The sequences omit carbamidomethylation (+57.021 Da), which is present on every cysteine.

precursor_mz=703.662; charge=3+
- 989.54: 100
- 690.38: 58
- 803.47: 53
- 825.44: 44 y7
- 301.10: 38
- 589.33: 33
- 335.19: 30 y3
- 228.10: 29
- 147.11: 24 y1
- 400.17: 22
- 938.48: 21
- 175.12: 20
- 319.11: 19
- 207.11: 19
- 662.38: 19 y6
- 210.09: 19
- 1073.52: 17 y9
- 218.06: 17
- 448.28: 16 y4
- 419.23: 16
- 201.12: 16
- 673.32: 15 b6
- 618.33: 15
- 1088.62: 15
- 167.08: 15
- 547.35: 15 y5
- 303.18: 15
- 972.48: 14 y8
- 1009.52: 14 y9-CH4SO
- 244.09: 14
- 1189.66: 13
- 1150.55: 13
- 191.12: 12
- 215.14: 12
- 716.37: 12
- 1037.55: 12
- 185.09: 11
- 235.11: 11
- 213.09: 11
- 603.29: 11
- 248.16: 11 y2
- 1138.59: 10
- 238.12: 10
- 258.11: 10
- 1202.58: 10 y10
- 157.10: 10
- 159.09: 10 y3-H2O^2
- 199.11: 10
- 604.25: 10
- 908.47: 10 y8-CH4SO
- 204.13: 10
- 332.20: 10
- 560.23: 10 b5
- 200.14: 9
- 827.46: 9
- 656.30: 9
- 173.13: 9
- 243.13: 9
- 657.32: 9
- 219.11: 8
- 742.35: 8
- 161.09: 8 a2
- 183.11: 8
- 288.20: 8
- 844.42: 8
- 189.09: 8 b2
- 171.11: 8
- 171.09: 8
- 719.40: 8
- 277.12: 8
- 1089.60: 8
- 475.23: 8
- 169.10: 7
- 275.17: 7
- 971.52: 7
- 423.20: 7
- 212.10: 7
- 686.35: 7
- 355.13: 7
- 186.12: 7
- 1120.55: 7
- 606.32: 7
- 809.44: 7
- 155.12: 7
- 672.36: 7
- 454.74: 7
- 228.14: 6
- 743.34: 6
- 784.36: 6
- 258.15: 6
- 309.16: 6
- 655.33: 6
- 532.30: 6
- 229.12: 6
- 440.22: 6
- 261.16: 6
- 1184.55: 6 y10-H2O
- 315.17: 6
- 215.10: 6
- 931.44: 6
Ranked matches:
* TSQENISFETM(+15.99)YDVLSTK | 0.99
PTMs: oxidation on M11 | Chemical formula: C90H141N21O35S | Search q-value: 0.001 | Protein: Acid ceramidase (ASAH1, Q13510) | Location: 344-361 | Organism: Homo sapiens | Observed mass: 2107.964 Da | Order not shown by the fragments: T1-S2, Q3-N5, S7-F8

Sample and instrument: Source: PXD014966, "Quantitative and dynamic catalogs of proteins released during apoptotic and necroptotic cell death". The origin of the sample is Homo sapiens. Sample conditions: time: 7 h; method: label-free. Digestion of the proteins employed trypsin. Fragmentation mode: HCD.